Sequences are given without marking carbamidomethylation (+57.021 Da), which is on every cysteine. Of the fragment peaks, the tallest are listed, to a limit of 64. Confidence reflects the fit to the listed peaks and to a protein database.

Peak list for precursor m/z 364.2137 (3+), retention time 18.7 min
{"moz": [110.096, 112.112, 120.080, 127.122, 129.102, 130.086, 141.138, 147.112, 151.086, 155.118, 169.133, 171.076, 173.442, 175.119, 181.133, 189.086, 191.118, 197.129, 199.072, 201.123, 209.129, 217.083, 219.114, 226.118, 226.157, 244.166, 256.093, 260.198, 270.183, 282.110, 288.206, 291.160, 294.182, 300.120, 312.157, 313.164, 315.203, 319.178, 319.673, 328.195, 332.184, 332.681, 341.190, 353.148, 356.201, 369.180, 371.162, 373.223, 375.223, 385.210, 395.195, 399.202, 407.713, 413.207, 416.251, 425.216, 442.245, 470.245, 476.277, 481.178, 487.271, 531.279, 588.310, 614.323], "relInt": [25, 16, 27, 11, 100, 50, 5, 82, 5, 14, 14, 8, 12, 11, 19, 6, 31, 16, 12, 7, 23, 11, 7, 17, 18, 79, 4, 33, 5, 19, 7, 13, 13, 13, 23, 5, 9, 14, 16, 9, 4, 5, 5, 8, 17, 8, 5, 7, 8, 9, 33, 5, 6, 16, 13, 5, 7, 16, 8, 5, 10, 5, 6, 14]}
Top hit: (+26)-KAFNKTDLK (strong, 85%)
Precursor error: +0.9 ppm | Share of listed intensity explained: 42% | Bond coverage: 8 of 8 | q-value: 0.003 | Organism: Fusobacterium nucleatum | Neutral mass: 1089.619 Da | Order not fixed by the main ion series: none
Peak identities:
* 147.112 = y1
* 260.198 = y2
* 375.223 = y3
* 476.277 = y4
* 155.118 = b1
* 226.157 = b2
* 373.223 = b3
* 487.271 = b4
* 129.102 = y1-H2O
* 130.086 = y1-NH3
* 209.129 = b2-NH3
* 356.201 = b3-NH3
* 470.245 = b4-NH3
* 407.713 = b7-NH3^2+
* 127.122 = a1
* 120.080 = F immonium

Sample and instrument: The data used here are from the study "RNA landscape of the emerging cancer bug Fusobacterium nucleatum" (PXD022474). The material is from Fusobacterium nucleatum subsp. nucleatum ATCC 23726. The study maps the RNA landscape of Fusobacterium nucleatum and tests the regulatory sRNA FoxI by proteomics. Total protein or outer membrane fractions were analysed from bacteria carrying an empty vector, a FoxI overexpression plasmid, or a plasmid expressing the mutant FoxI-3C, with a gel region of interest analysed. Sample conditions: strain: ATCC 23726. The proteins underwent trypsin digestion. Run on Orbitrap Fusion, fragmented with HCD.